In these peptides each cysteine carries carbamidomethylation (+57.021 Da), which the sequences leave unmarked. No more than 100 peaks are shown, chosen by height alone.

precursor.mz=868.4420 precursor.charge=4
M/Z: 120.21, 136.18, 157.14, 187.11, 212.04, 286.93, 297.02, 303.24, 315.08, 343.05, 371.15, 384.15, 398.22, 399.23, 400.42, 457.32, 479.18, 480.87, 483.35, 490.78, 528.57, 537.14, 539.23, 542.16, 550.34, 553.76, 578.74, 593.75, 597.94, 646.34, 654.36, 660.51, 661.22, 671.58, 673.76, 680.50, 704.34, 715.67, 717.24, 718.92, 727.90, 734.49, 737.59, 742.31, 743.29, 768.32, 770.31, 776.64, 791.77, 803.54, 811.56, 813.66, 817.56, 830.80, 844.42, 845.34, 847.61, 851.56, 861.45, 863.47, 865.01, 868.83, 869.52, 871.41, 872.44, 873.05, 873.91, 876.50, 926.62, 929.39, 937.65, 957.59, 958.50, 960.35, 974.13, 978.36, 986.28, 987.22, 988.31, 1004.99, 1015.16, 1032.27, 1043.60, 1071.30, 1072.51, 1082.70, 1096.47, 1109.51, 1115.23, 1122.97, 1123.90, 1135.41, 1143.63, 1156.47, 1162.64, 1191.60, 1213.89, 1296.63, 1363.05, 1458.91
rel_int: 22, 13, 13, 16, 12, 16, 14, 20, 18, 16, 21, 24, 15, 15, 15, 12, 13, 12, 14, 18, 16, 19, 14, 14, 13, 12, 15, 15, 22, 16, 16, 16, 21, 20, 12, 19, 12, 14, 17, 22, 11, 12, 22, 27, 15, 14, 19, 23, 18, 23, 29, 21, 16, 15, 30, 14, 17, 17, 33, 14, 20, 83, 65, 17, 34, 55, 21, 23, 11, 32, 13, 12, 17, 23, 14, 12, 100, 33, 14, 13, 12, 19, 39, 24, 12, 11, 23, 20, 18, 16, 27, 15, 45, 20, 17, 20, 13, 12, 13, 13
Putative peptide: SDADQEASGVLIGSGIGGIGTIYDASVTLHEKGPR (highly likely, 90%)
PTMs: none; Chemical formula: C148H240N42O54; Share of listed intensity explained: 20%; Cleavages seen: 12 of 34; Measured neutral mass: 3469.739 Da; Stretches of unproven order: S1-E6, S8-G9, L11-S14, G15-I16, G20-A25, S26-V27, T28-E31, K32-R35
Interpreted peaks: 986.28 y19 2+; 872.44 y16 2+; 861.45 b9; 929.39 y17 2+; 844.42 b9-NH3 or y15 2+; 1123.90 y10; 1071.30 y21 2+; 960.35 b10; 371.15 b4-H2O; 717.24 b7; 646.34 b6; 136.18 immonium Y; 937.65 y8; 457.32 y4; 957.59 y18 2+

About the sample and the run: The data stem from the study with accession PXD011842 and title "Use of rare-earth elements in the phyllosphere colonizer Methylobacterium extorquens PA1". The sample originates from Methylorubrum extorquens PA1. Sample details: strain: PA1; material: bacterial cells. The proteins underwent trypsin digestion. The peptide ions were fragmented by HCD; the mass spectrometer was Orbitrap Fusion. Fragments were measured at unit resolution, so match them within 0.5 m/z.